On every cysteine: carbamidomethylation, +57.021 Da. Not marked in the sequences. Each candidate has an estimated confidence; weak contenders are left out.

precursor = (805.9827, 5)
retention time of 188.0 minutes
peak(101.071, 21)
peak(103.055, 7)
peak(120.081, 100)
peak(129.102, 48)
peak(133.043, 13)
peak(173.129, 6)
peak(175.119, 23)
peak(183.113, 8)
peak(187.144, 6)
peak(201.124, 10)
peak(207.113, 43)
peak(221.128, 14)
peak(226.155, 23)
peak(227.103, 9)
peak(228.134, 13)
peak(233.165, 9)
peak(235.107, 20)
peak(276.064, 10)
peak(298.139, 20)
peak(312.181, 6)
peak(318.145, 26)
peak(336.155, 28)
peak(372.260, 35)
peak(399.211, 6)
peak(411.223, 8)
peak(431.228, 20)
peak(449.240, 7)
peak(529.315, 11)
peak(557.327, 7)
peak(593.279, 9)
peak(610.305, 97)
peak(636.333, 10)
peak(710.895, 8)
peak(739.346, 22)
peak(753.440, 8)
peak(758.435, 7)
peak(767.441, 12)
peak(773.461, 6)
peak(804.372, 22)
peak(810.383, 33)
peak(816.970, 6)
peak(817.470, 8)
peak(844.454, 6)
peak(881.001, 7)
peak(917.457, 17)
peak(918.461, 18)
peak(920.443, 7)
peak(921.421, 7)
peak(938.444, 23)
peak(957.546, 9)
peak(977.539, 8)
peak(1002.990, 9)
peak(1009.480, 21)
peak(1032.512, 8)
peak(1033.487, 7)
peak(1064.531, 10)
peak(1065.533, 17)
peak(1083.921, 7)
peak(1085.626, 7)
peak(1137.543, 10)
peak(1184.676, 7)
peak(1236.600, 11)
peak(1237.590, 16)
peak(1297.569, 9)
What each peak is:
mz,ion
101.071,immonium Q
120.081,immonium F
133.043,immonium C(cam)
173.129,internal SL-CO
175.119,y1
183.113,internal SL-H2O
201.124,internal SL
207.113,a2
226.155,internal KP
227.103,internal EP
228.134,internal VQ
235.107,b2
276.064,internal DC
298.139,internal AEP
312.181,y2
318.145,b3-H2O
336.155,b3
399.211,y3
431.228,b4-H2O
449.240,b4
529.315,internal PVGFK
593.279,y5-NH3
610.305,y5
710.895,b13 2+
739.346,y6
758.435,b14-H2O 2+
767.441,b14 2+
773.461,b7
810.383,y7
816.970,b15 2+
817.470,b15 2+ 13C
881.001,b16 2+
920.443,y8-H2O
921.421,y8-NH3
938.444,y8
977.539,b9
1009.480,y9
1083.921,y18 2+
1137.543,y10
1297.569,y11
Potential peptides:
- SFTIKPVGFKDSLIVQVTFDCDCACQAQAEPNSHR - 99%
Mods: only the fixed ones
Elemental formula: C173H269N49O56S3
Calculated mass: 4024.8870 Da
Mass error: -2.5 ppm
Share of listed intensity explained: 70%
Bond coverage: 20 of 34
Protein match: Integrin beta-3 (ITGB3, P05106)
Protein positions: 439-473
Taxon: Homo sapiens
Measured neutral mass: 4024.877 Da

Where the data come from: The sample is from Homo sapiens. Protein cleavage by trypsin. Precursor fragmentation: HCD.